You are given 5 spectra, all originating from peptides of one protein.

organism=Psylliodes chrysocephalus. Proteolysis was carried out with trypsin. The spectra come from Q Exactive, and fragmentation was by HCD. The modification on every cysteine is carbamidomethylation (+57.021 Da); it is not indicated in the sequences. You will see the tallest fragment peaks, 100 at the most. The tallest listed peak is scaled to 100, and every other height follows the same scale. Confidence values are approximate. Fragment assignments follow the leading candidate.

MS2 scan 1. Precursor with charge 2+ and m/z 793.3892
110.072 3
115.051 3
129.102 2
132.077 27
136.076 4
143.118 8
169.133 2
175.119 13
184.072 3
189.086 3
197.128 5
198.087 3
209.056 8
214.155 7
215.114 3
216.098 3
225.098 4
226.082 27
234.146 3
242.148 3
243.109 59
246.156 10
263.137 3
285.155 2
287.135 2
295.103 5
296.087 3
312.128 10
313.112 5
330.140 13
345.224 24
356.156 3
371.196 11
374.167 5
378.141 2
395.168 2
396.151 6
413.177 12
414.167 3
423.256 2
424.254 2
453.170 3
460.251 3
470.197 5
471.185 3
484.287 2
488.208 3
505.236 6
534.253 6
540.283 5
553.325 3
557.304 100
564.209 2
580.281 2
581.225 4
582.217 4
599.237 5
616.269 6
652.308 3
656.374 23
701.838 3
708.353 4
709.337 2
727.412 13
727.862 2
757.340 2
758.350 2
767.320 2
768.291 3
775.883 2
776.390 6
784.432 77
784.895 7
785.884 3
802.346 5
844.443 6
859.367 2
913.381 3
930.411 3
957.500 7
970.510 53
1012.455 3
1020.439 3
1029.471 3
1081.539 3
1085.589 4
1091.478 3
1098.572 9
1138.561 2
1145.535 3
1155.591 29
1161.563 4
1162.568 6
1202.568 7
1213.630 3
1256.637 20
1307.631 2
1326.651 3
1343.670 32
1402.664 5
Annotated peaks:
175.119  y1 +R
246.156  y2 +A
345.224  y3 +V
460.251  y4 +D
557.304  y5 +P
656.374  y6 +V
727.412  y7 +A
784.432  y8 +G
970.510  y9 +W
1098.572  y10 +Q
1155.591  y11 +G
1256.637  y12 +T
1343.670  y13 +S
243.109  b2 +NQ
330.140  b3 +S
488.208  b5 +TG
616.269  b6 +Q
802.346  b7 +W
859.367  b8 +G
930.411  b9 +A
1029.471  b10 +V
540.283  y5-NH3
1081.539  y10-NH3
1138.561  y11-NH3
1326.651  y13-NH3
225.098  b2-H2O
226.082  b2-NH3
312.128  b3-H2O
313.112  b3-NH3
413.177  b4-H2O
470.197  b5-H2O
471.185  b5-NH3
599.237  b6-NH3
913.381  b9-NH3
1012.455  b10-NH3
215.114  a2
169.133  int. VP-CO
189.086  int. ST
197.128  int. VP
198.087  int. QS-H2O
216.098  int. QS
287.135  int. TGQ
374.167  int. QSTG
Interpretation: NQSTGQWGAVPDVAR
Assignment confidence: 99%

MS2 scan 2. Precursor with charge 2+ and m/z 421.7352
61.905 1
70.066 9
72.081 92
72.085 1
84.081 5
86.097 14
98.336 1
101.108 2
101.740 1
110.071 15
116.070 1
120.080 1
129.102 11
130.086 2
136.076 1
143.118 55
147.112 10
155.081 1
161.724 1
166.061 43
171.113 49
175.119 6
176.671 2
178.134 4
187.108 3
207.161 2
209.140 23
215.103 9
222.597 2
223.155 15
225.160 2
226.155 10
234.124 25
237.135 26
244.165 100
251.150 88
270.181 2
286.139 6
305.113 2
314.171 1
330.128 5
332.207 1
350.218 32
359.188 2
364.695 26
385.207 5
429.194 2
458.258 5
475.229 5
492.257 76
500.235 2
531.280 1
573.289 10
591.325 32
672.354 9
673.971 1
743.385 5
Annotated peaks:
147.112  y1 +K
244.165  y2 +P
359.188  y3 +D
458.258  y4 +V
573.289  y5 +D
672.354  y6 +V
743.385  y7 +A
171.113  b2 +VA
270.181  b3 +V
385.207  b4 +D
129.102  y1-H2O
130.086  y1-NH3
226.155  y2-H2O
143.118  a2
187.108  int. VD-CO
215.103  int. VD
286.139  int. AVD
314.171  int. VDV
330.128  int. DVD
429.194  int. VDVD
70.066  Imm-P
72.081  Imm-V
84.081  Imm-K-NH3
101.108  Imm-K
Interpretation: VAVDVDPK
Assignment confidence: 99%

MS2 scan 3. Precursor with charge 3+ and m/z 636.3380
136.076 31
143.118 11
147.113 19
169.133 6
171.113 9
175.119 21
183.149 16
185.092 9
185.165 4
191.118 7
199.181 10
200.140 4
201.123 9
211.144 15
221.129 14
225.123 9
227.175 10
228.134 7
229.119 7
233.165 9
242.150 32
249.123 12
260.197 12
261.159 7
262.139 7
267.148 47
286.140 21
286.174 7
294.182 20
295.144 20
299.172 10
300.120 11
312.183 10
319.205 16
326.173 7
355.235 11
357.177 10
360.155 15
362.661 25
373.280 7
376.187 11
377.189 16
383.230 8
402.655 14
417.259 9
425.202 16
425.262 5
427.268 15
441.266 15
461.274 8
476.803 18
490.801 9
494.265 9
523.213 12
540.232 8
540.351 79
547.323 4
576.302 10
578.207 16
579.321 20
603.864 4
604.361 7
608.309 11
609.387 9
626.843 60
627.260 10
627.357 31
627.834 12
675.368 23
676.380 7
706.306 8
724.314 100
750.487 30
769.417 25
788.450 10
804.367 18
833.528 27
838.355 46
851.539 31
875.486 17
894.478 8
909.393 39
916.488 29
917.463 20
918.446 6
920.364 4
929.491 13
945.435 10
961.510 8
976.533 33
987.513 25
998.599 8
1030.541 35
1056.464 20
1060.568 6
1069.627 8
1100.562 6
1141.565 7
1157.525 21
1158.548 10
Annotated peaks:
147.113  y1 +K
262.139  y2 +D
425.202  y3 +Y
540.232  y4 +D
627.260  y5 +S
724.314  y6 +P
362.661  y6²⁺
838.355  y7 +N
909.393  y8 +A
1056.464  y9 +F
1157.525  y10 +T
427.268  b4
540.351  b5 +L
319.205  b6²⁺ +P
750.487  b7 +L
851.539  b8 +T
998.599  b9 +F
1069.627  b10 +A
706.306  y6-H2O
833.528  b8-H2O
490.801  b9-H2O²⁺
299.172  int. QGI
300.120  int. PSD
578.207  int. PSDYD
136.076  Imm-Y
Interpretation: KQGILPLTFANPSDYDK
Assignment confidence: 99%
Apparently also in the isolation window: FFTSLVDSNIK (2+, m/z 635.84): y2 260.197, b2 295.144, y4 461.274, y5 576.302, y6 675.368, y7 788.450, y8 875.486, y9 976.533

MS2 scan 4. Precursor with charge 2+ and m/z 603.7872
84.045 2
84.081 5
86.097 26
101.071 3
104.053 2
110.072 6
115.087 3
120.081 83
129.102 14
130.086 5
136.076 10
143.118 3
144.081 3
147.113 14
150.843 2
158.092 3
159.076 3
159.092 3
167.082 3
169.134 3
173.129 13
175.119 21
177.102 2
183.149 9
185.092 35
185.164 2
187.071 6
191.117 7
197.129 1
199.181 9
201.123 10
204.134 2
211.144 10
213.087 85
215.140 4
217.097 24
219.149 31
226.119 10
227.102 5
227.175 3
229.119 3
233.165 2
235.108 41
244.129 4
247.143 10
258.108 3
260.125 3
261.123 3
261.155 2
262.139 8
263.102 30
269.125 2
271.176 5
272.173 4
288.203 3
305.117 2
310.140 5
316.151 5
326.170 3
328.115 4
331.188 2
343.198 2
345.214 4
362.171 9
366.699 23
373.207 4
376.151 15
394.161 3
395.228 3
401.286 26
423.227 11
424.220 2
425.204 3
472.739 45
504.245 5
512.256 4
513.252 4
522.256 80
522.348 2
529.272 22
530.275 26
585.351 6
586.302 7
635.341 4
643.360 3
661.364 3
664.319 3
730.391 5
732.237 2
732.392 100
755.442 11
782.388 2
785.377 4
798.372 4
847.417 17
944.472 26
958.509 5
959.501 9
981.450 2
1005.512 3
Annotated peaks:
147.113  y1 +K
262.139  y2 +D
425.204  y3 +Y
522.256  y4 +P
635.341  y5 +L
732.392  y6 +P
366.699  y6²⁺
847.417  y7 +D
944.472  y8 +P
472.739  y8²⁺
263.102  b2 +FD
129.102  y1-H2O
130.086  y1-NH3
244.129  y2-H2O
504.245  y4-H2O
235.108  a2
183.149  int. PL-CO
185.092  int. DP-CO
211.144  int. PL
213.087  int. DP
261.123  int. PY
310.140  int. PDP
326.170  int. DPL
328.115  int. DPD
376.151  int. PYD
84.081  Imm-K-NH3
86.097  Imm-L/I
120.081  Imm-F
136.076  Imm-Y
Interpretation: FDPDPLPYDK
Assignment confidence: 99%

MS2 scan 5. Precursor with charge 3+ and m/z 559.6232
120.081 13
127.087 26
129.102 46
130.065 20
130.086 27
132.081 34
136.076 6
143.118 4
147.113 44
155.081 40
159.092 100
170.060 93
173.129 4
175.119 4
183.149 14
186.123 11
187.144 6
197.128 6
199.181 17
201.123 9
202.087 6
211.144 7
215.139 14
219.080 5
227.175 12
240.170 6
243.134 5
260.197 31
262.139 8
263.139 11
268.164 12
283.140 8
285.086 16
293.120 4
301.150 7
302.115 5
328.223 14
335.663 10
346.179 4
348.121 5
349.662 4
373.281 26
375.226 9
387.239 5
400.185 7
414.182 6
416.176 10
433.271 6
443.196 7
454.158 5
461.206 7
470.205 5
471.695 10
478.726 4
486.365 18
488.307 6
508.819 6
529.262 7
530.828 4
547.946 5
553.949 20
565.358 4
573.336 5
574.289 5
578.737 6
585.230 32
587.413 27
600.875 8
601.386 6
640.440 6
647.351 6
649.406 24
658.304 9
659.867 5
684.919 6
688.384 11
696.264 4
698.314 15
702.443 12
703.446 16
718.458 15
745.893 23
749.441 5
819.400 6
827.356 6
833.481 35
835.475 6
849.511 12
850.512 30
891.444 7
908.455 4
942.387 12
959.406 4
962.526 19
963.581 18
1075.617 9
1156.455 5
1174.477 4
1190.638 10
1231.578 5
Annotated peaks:
147.113  y1 +K
260.197  y2 +I
373.281  y3 +L
187.144  y3²⁺
486.365  y4 +I
587.413  y5 +T
718.458  y6 +M
833.481  y7 +D
962.526  y8 +E
1075.617  y9 +L
1190.638  y10 +D
659.867  y11²⁺ +K
688.384  y12²⁺ +G
745.893  y13²⁺ +D
302.115  b2 +WD
959.406  b8
129.102  y1-H2O
130.086  y1-NH3
470.205  b4-NH3
585.230  b5-NH3
293.120  b5-NH3²⁺
698.314  b6-NH3
349.662  b6-NH3²⁺
827.356  b7-NH3
414.182  b7-NH3²⁺
942.387  b8-NH3
471.695  b8-NH3²⁺
1174.477  b10-NH3
553.949  precursor-NH3³⁺
301.150  int. DGK
328.223  int. TIL
346.179  int. MTI
348.121  int. DMT
416.176  int. DGKD
461.206  int. DMTI
159.092  Imm-W
Interpretation: WDGKDLEDMTILIK
Assignment confidence: 99%

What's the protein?
Aconitate hydratase, mitochondrial (PSYICH_LOCUS15597, A0A9P0GMS2).

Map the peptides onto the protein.
FDPDPLPYDK (44-53), VAVDVDPK (560-567), WDGKDLEDMTILIK (580-593), NQSTGQWGAVPDVAR (640-654), KQGILPLTFANPSDYDK (707-723).

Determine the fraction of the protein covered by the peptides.
Together they cover 64 out of 786 residues (8%).